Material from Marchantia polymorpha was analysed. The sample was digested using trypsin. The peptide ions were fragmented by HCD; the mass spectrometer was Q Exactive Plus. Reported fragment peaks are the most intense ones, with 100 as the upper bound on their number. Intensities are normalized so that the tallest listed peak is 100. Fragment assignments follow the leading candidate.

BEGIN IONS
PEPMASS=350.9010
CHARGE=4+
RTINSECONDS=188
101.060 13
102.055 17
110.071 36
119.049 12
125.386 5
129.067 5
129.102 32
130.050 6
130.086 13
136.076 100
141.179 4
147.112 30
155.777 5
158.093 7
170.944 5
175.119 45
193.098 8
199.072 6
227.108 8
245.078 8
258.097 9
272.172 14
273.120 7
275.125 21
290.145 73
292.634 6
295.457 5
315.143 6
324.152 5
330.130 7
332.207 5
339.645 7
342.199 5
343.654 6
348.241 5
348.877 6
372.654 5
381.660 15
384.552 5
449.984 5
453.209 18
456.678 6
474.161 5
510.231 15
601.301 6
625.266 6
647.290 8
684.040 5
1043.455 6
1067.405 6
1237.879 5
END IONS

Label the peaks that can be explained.
102.055 E immonium | 110.071 H immonium | 136.076 Y immonium | 158.093 y1-NH3 | 175.119 y1 | 227.108 y3(2+) | 245.078 internal DE | 273.120 y2-NH3 | 275.125 b2 | 290.145 y2 | 315.143 b5-H2O(2+) | 324.152 b5(2+) | 372.654 b6-H2O(2+) | 381.660 b6(2+) | 453.209 y3 | 510.231 y4 | 647.290 b5

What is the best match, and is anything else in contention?
HHKDEDEGYDR, very high, 99%

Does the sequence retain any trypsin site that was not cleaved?
The number of missed sites is 1: after K3.

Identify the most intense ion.
Ion: Y immonium. m/z: 136.076. Corresponds to the immonium ion of tyrosine.

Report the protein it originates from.
Uncharacterized protein (AXG93_203s1140, A0A176VIS7), residues 11 to 21.